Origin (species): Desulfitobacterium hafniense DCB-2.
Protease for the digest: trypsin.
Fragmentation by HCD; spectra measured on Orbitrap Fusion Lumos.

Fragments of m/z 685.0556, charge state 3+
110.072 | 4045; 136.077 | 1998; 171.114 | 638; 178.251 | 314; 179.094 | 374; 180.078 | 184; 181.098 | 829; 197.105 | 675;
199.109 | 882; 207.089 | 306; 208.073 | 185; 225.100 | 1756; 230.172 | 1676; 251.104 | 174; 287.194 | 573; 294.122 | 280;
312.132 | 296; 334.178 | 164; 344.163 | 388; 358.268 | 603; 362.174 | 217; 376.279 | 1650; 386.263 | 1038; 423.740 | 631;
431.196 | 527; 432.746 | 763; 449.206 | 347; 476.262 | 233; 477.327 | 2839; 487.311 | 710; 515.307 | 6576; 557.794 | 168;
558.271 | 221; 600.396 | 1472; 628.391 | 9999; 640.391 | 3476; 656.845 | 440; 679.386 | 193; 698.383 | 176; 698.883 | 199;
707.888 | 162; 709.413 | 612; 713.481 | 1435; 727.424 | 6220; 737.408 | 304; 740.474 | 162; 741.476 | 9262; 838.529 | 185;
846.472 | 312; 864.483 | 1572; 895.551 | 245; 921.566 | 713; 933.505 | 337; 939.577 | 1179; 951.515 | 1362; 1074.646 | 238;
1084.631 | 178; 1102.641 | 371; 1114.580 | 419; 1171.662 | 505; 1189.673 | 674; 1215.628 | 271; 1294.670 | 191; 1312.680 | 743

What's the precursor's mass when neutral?
Take the m/z, subtract 1.00728, multiply what remains by 3, and you get 2052.145 Da.

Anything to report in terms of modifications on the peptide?
Yes; a TMT 6/10/11-plex tag on the N-terminus and a TMT 6/10/11-plex tag on K14.

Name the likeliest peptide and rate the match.
#1 [+229.1629]-GVELIPTYSHSYTK[+229.1629]	99%

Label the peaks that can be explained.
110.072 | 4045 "imm H"; 136.077 | 1998 "imm Y"; 171.114 | 638 "int. PT-CO"; 178.251 | 314 "unknown"; 179.094 | 374 "unknown"; 180.078 | 184 "unknown"; 181.098 | 829 "int. PT-H2O"; 197.105 | 675 "int. SH-CO";
199.109 | 882 "int. PT"; 207.089 | 306 "int. SH-H2O"; 208.073 | 185 "unknown"; 225.100 | 1756 "int. SH"; 230.172 | 1676 "whole tag"; 251.104 | 174 "int. YS"; 287.194 | 573 "b1"; 294.122 | 280 "int. SHS-H2O";
312.132 | 296 "int. SHS"; 334.178 | 164 "unknown"; 344.163 | 388 "int. PTY-H2O"; 358.268 | 603 "a2"; 362.174 | 217 "int. PTY"; 376.279 | 1650 "y1"; 386.263 | 1038 "b2"; 423.740 | 631 "y5-H2O++";
431.196 | 527 "unknown"; 432.746 | 763 "y5++"; 449.206 | 347 "int. PTYS"; 476.262 | 233 "y6++"; 477.327 | 2839 "y2"; 487.311 | 710 "a3"; 515.307 | 6576 "b3"; 557.794 | 168 "y7++";
558.271 | 221 "unknown"; 600.396 | 1472 "a4"; 628.391 | 9999 "b4"; 640.391 | 3476 "y3"; 656.845 | 440 "y9++"; 679.386 | 193 "precursor-NH3+++"; 698.383 | 176 "b11-H2O++"; 698.883 | 199 "b11-H2O++ isotope";
707.888 | 162 "unknown"; 709.413 | 612 "y4-H2O"; 713.481 | 1435 "a5"; 727.424 | 6220 "y4"; 737.408 | 304 "unknown"; 740.474 | 162 "unknown"; 741.476 | 9262 "b5"; 838.529 | 185 "b6";
846.472 | 312 "y5-H2O"; 864.483 | 1572 "y5"; 895.551 | 245 "unknown"; 921.566 | 713 "b7-H2O"; 933.505 | 337 "y6-H2O"; 939.577 | 1179 "b7"; 951.515 | 1362 "y6"; 1074.646 | 238 "a8";
1084.631 | 178 "b8-H2O"; 1102.641 | 371 "b8"; 1114.580 | 419 "y7"; 1171.662 | 505 "b9-H2O"; 1189.673 | 674 "b9"; 1215.628 | 271 "y8"; 1294.670 | 191 "y9-H2O"; 1312.680 | 743 "y9"

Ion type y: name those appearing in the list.
y1, y2, y3, y4, y5, y6, y7, y8 and y9.